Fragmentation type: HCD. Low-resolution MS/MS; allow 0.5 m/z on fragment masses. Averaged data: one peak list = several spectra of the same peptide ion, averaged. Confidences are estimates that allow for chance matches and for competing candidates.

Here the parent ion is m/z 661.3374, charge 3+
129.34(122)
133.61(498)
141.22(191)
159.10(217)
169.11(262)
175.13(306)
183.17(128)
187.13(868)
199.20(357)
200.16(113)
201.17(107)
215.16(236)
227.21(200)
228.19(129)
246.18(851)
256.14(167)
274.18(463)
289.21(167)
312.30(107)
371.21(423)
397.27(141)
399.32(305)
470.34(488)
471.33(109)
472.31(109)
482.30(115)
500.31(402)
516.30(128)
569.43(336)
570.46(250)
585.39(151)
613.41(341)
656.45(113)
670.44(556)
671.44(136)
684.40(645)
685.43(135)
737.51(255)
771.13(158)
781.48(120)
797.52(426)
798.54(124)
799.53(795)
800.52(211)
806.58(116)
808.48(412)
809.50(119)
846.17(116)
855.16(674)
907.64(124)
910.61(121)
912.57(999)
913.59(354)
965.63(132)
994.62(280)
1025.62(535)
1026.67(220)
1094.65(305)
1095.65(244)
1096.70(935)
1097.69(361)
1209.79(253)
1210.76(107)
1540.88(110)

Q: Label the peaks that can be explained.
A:
* 175.13 = y1 +R
* 312.30 = y2 +H
* 399.32 = y3 +S
* 470.34 = y4 +A
* 569.43 = y5 +V
* 670.44 = y6 +T
* 799.53 = y7 +E
* 912.57 = y8 +L
* 1025.62 = y9 +I
* 1096.70 = y10 +A
* 1209.79 = y11 +I
* 1540.88 = y14 +SDE
* 771.13 = y14++
* 806.58 = y15++ +A
* 855.16 = y16++ +P
* 274.18 = b2 +SW
* 371.21 = b3 +P
* 781.48 = y7-H2O
* 846.17 = y16-H2O++
* 256.14 = b2-H2O
* 246.18 = a2
* 159.10 = imm. W
* 471.33 = y4 13C
* 671.44 = y6 13C
* 800.52 = y7 13C
* 913.59 = y8 13C
* 1026.67 = y9 13C
* 1097.69 = y10 13C
* 1210.76 = y11 13C

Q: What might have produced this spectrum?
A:
* SWPASDEIAILETVASHR | 0.99

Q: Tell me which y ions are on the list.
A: y1, y2, y3, y4, y5, y6, y7, y8, y9, y10, y11, y14, y15 and y16.

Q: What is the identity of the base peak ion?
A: m/z: 912.57 | Ion: y8 | Description: the last 8 residues (LETVASHR), charge 1+

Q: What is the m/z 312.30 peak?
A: You are looking at y2 at m/z 312.30, which corresponds to the last 2 residues (HR), charge 1+.